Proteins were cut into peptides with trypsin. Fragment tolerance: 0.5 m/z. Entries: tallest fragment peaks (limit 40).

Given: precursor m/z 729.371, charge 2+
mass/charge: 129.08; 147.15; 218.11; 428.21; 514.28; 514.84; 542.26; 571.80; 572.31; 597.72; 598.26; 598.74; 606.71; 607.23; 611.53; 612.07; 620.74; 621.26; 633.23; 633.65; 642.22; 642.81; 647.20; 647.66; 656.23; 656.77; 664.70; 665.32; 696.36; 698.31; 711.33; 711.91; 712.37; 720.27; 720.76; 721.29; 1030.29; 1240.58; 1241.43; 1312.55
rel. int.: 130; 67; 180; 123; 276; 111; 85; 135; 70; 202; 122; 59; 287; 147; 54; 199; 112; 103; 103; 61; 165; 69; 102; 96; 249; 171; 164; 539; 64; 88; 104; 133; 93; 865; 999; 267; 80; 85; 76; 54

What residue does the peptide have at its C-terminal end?
Lysine (K).

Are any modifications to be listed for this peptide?
No, there is none to report.

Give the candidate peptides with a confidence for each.
* EGEDNSKRNPIAK | 0.99

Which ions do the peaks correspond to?
y1-H2O (129.08), y1 (147.15), y2 (218.11), y4 (428.21), y9^2+ (514.28), y5 (542.26), y10^2+ (571.80), b11^2+ (620.74), y12^2+ (665.32), y6 (698.31), precursor-H2O^2+ (720.76), b9 (1030.29), b11 (1240.58), b11 isotope (1241.43)

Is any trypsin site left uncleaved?
2: after K7 and R8.

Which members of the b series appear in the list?
b9 and b11.

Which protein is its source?
Desmoglein-4 (DSG4, Q86SJ6), residues 60 to 72 (shared; other genes: 2).